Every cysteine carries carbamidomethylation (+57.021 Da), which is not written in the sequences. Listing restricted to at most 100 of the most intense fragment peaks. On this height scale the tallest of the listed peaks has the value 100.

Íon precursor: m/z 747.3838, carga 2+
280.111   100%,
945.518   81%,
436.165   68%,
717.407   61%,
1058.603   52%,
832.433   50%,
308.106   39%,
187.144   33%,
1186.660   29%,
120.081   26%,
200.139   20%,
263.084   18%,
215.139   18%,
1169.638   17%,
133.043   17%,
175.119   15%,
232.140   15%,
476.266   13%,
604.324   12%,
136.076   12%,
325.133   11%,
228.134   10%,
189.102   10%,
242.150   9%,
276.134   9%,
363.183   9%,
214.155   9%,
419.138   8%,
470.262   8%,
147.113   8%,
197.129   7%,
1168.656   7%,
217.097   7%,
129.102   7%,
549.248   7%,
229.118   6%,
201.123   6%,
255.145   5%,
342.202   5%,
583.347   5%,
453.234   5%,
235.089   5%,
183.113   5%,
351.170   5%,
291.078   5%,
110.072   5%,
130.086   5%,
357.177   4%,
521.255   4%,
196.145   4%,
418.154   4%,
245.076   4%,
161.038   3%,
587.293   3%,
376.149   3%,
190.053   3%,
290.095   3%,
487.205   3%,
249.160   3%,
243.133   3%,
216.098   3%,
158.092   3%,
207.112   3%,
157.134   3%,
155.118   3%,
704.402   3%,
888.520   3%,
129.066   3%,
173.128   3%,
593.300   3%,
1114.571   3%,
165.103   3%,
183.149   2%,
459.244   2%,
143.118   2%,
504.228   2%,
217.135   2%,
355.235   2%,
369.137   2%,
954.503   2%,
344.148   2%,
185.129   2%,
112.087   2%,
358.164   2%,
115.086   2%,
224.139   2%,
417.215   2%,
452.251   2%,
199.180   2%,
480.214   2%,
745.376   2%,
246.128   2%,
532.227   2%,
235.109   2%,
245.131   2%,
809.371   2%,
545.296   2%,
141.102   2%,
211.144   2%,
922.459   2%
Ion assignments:
175.119	y(1) +R
232.140	y(2) +G
363.183	y(3) +M
476.266	y(4) +L
604.324	y(5) +Q
717.407	y(6) +L
832.433	y(7) +D
945.518	y(8) +L
1058.603	y(9) +I
1186.660	y(10) +Q
308.106	b(2) +CF
436.165	b(3) +Q
549.248	b(4) +I
158.092	y(1)-NH3
587.293	y(5)-NH3
1168.656	y(10)-H2O
1169.638	y(10)-NH3
290.095	b(2)-H2O
418.154	b(3)-H2O
419.138	b(3)-NH3
532.227	b(4)-NH3
133.043	a(1)
280.111	a(2)
521.255	a(4)
201.123	LD-CO internal
214.155	QI-CO internal
217.135	LM-CO internal
229.118	LD internal
242.150	QI internal
245.131	LM internal
276.134	FQ internal
342.202	ILD internal
355.235	QIL internal
357.177	DLQ internal
470.262	QILD internal
112.087	immonium R-NH3
120.081	immonium F
Likeliest peptide: CFQILDLQLMGR (confidence 99%)
Mods: only the fixed ones; Precursor mass error: +0.0 ppm; Share of listed intensity explained: 69%; Bond coverage: 10 of 11; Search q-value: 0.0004; Source protein: Piwi-like protein Siwi (LOC118265711, A0A2H1VJ96); Protein's organism: Spodoptera frugiperda; Residues whose order the peaks leave open: C1-F2

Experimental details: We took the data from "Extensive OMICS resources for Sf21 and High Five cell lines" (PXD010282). Species in the dataset: Spodoptera frugiperda and Trichoplusia ni. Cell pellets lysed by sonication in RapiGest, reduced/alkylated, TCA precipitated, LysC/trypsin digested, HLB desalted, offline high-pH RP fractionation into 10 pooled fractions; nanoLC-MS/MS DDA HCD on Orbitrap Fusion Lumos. Experimental condition: strain: Sf21; material: cells; extract: tryptic peptides, high pH reversed-phase prefractionated; method: MaxQuant Andromeda peak list, HCD FTMS. Digestion enzyme: trypsin. Fragments with a clear isotope pattern were recalculated as singly charged ions.